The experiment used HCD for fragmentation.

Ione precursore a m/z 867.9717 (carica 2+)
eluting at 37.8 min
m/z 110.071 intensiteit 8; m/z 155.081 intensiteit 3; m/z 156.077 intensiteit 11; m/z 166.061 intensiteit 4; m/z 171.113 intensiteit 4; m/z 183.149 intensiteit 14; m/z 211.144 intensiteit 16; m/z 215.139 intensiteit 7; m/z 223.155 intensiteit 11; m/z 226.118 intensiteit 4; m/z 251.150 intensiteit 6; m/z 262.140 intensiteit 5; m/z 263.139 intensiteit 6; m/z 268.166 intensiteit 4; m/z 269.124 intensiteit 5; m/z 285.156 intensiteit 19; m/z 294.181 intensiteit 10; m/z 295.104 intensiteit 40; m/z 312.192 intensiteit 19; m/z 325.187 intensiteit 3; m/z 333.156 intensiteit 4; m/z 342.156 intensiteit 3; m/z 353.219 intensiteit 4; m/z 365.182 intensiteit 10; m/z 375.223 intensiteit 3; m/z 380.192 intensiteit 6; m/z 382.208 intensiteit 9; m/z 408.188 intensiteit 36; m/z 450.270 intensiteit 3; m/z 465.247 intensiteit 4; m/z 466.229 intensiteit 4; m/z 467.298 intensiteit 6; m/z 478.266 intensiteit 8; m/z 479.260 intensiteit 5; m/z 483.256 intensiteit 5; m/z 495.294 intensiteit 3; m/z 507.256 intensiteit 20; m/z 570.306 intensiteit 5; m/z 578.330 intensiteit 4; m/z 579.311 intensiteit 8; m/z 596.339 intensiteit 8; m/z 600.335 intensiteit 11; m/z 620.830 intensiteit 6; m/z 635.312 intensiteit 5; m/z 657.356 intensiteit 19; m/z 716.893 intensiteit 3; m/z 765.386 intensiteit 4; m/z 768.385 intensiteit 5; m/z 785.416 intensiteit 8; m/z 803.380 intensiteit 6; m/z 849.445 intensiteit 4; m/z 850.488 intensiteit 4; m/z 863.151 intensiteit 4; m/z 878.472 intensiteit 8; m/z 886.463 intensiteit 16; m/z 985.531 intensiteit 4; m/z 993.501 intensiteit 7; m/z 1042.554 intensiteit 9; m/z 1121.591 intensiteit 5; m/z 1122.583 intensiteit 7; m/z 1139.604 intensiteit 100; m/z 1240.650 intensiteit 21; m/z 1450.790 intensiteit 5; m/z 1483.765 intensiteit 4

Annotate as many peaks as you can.
mz,ion
262.140,y2
375.223,y3
600.335,y5
657.356,y6
785.416,y7
886.463,y8
985.531,y9
1042.554,y10
1139.604,y11
570.306,y11^2
1240.650,y12
620.830,y12^2
1450.790,y14
171.113,b2
285.156,b3
382.208,b4
495.294,b5
596.339,b6
768.385,y7-NH3
1121.591,y11-H2O
1122.583,y11-NH3
716.893,y14-H2O^2
365.182,b4-NH3
478.266,b5-NH3
578.330,b6-H2O
579.311,b6-NH3
467.298,a5
155.081,internal-PG
183.149,internal-PL-CO
211.144,internal-PL
215.139,internal-LT
226.118,internal-PQ
269.124,internal-GNP
294.181,internal-PLT-H2O
312.192,internal-PLT
325.187,internal-NPL
483.256,internal-PGVTQ

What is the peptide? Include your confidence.
LGNPLTPGVTQGPQIDK - secure, 99%

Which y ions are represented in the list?
y2, y3, y5, y6, y7, y8, y9, y10, y11, y12 and y14.